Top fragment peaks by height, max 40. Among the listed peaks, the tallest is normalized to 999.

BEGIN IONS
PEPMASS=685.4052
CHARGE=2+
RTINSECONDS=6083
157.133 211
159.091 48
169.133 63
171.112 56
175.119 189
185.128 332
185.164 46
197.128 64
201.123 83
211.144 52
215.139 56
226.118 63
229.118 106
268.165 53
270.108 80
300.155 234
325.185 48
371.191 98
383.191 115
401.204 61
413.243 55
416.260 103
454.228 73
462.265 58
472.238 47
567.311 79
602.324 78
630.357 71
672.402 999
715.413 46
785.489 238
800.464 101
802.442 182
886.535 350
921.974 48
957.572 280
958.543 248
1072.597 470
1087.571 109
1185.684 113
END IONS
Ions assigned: y1 = 175.119, y4 = 462.265, y6 = 672.402, y7 = 785.489, y8 = 886.535, y9 = 957.572, y10 = 1072.597, y11 = 1185.684, b2 = 185.128, b4 = 413.243, b6-H2O = 567.311, a2 = 157.133, internal TL-H2O = 197.128, internal TV = 201.123, internal LP = 211.144, internal TL = 215.139, internal ID = 229.118, internal AID = 300.155, internal AIDA = 371.191, internal IDAT = 401.204
Match: LAIDATLPITVSR, probability 99%
Formula: C61H108N16O19 | Theoretical neutral mass: 1368.7977 Da | Error: -1.3 ppm | Bonds covered: 8 of 12 | From protein: Zinc import ATP-binding protein ZnuC (znuC, Q5LUR8) | Species: Ruegeria pomeroyi | Residues whose order the peaks leave open: L1-A2, P8-I9, T10-S12

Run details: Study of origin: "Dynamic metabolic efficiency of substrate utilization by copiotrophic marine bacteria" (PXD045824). Species listed for the study: Alteromonas macleodii and Ruegeria pomeroyi DSS-3. The sample: strain: DSS-3; material: cells; medium: acetate. Digestion: trypsin. MS/MS acquired on Orbitrap Fusion.